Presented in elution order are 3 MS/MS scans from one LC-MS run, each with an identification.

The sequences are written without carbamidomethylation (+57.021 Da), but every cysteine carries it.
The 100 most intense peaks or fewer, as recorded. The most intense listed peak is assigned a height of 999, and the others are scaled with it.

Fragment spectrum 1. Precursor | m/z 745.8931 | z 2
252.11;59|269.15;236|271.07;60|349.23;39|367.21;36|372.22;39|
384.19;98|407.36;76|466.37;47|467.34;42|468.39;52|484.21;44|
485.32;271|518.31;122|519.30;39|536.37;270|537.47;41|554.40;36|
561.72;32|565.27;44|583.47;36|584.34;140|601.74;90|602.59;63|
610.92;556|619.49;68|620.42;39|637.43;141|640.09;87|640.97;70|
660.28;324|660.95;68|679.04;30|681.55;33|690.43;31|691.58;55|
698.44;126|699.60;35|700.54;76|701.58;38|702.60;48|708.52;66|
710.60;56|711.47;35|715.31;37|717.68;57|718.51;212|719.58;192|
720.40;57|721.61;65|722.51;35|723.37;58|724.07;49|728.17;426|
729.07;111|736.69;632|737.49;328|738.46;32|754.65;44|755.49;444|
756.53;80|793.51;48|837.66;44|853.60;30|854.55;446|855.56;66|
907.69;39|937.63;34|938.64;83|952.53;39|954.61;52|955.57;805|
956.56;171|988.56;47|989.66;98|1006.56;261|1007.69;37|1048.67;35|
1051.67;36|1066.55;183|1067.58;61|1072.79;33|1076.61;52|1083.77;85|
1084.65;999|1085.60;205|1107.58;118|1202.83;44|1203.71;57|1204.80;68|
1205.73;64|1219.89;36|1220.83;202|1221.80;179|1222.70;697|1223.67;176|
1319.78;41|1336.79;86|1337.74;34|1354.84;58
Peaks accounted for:
m/z 269.15: y2 +NK[Label:13C(6)15N(2)]
m/z 384.19: y3 +D
m/z 485.32: y4 +T
m/z 584.34: y5 +V
m/z 698.44: y6 +N
m/z 755.49: y7 +G
m/z 854.55: y8 +V
m/z 955.57: y9 +T
m/z 1084.65: y10 +E
m/z 1220.83: y11 +K[Label:13C(6)15N(2)]
m/z 610.92: y11²⁺
m/z 407.36: b4
m/z 536.37: b5 +E
m/z 637.43: b6 +T
m/z 793.51: b8 +VG
m/z 907.69: b9 +N
m/z 1006.56: b10 +V
m/z 1107.58: b11 +T
m/z 1222.70: b12 +D
m/z 1336.79: b13 +N
m/z 367.21: y3-NH3
m/z 468.39: y4-NH3
m/z 937.63: y9-H2O
m/z 938.64: y9-NH3
m/z 1066.55: y10-H2O
m/z 1203.71: y11-NH3
m/z 518.31: b5-H2O
m/z 619.49: b6-H2O
m/z 718.51: b7-H2O
m/z 988.56: b10-H2O
m/z 989.66: b10-NH3
m/z 736.69: p-H2O²⁺
m/z 537.47: b5 isotope
m/z 699.60: y6 isotope
m/z 756.53: y7 isotope
m/z 855.56: y8 isotope
m/z 956.56: y9 isotope
m/z 1007.69: b10 isotope
m/z 1085.60: y10 isotope
m/z 1221.80: y11 isotope
m/z 1223.67: b12 isotope
m/z 1337.74: b13 isotope
First choice: GNVK[Label:13C(6)15N(2)]ETVGNVTDNK[Label:13C(6)15N(2)]
ID confidence: firm, 99%
Mods: a heavy SILAC label on K4 and a heavy SILAC label on K14; Explained intensity: 69%; Cleavages seen: 11 of 13; Order not shown by the fragments: G1-V3

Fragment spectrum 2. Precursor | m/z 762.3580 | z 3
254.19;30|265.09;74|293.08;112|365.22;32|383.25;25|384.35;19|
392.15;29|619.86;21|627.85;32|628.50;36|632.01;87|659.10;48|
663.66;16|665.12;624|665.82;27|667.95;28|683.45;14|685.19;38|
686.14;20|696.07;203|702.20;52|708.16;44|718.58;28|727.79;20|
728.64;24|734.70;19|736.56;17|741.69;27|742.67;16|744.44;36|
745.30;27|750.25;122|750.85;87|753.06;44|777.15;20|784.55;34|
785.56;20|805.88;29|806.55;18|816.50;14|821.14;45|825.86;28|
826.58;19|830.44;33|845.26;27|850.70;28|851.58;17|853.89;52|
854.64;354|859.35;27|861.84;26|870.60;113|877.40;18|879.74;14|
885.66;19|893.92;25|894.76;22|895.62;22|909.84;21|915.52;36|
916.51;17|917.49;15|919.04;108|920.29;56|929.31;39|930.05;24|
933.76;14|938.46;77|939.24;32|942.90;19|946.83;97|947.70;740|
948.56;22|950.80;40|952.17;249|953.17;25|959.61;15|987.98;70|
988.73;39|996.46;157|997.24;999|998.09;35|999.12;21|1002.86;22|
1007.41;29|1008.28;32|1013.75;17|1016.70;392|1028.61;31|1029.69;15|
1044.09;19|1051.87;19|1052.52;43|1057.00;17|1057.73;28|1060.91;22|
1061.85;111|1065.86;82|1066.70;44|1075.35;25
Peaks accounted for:
m/z 254.19: y2 +VK[Label:13C(6)15N(2)]
m/z 383.25: y3 +E
m/z 830.44: y7
m/z 627.85: y10²⁺ +R[Label:13C(6)15N(4)]EE
m/z 696.07: y11²⁺ +K[Label:13C(6)15N(2)]
m/z 854.64: y14²⁺ +GME
m/z 919.04: y15²⁺ +E
m/z 947.70: y16²⁺ +G
m/z 632.01: y16³⁺
m/z 997.24: y17²⁺ +V
m/z 665.12: y17³⁺
m/z 1061.85: y18²⁺ +E
m/z 293.08: b2 +YE
m/z 392.15: b3 +V
m/z 952.17: b16²⁺
m/z 1016.70: b17²⁺ +E
m/z 1065.86: b18²⁺ +V
m/z 265.09: a2
First choice: YEVGEGMEK[Label:13C(6)15N(2)]R[Label:13C(6)15N(4)]EENFADEVK[Label:13C(6)15N(2)]
ID confidence: firm, 99%
Mods: a heavy SILAC label on K9, a heavy SILAC label on R10 and a heavy SILAC label on K19; Explained intensity: 61%; Cleavages seen: 11 of 18; Protein's organism: Staphylococcus aureus; Order not shown by the fragments: G6-E8, R10-E12, N13-D16

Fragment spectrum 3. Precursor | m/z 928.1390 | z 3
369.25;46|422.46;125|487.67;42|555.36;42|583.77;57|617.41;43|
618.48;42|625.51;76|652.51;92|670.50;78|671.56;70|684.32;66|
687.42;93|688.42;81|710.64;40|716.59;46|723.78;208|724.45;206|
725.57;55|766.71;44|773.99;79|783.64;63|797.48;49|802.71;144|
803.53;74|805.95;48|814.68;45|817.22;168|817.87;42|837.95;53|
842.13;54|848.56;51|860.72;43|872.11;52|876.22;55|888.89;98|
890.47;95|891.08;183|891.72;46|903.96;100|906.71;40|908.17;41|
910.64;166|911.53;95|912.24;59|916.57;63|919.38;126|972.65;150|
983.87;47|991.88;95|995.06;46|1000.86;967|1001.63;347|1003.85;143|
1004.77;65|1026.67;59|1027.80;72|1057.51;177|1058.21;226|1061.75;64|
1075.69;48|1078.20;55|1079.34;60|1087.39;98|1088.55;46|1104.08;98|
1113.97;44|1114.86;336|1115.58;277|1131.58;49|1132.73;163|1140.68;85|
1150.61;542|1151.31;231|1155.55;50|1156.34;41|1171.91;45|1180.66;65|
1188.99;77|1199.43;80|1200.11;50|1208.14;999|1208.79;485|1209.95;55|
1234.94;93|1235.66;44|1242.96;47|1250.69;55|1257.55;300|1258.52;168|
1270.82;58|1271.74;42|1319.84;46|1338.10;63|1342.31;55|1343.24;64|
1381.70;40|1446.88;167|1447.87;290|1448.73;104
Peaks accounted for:
m/z 422.46: y4
m/z 687.42: y6 +EK[Label:13C(6)15N(2)]
m/z 802.71: y7 +D
m/z 972.65: y9 +GI
m/z 1234.94: y11 +MM
m/z 1446.88: y13 +PD
m/z 817.22: y15²⁺ +SV
m/z 890.47: y16²⁺ +F
m/z 919.38: y17²⁺ +G
m/z 1000.86: y18²⁺ +Y
m/z 1057.51: y19²⁺ +I
m/z 1114.86: y20²⁺ +D
m/z 1257.55: y23²⁺ +VDA
m/z 1342.31: y25²⁺ +GL
m/z 369.25: b4
m/z 555.36: b6 +DA
m/z 670.50: b7 +D
m/z 783.64: b8 +I
m/z 1003.85: b10 +YG
m/z 652.51: b7-H2O
m/z 1132.73: b11-H2O
m/z 1104.08: b21-H2O²⁺ or y10
m/z 803.53: y7 isotope
m/z 1004.77: b10 isotope
First choice: VGLVDADIYGFSVPDMMGIDEK[Label:13C(6)15N(2)]PGIK[Label:13C(6)15N(2)]
ID confidence: firm, 99%
Mods: a heavy SILAC label on K22 and a heavy SILAC label on K26; Explained intensity: 33%; Cleavages seen: 15 of 25; Protein's organism: Staphylococcus aureus; Order not shown by the fragments: G2-L3, D5-A6, S12-V13, P14-D15, G18-I19, E21-K22, P23-K26

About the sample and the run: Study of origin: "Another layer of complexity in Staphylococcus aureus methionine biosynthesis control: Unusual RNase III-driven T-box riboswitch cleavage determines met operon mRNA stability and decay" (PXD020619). The sample is from Staphylococcus aureus subsp. aureus str. Newman. The digesting enzyme was trypsin. Peptide fragmentation: CID. Fragment m/z values are accurate only to about 0.5.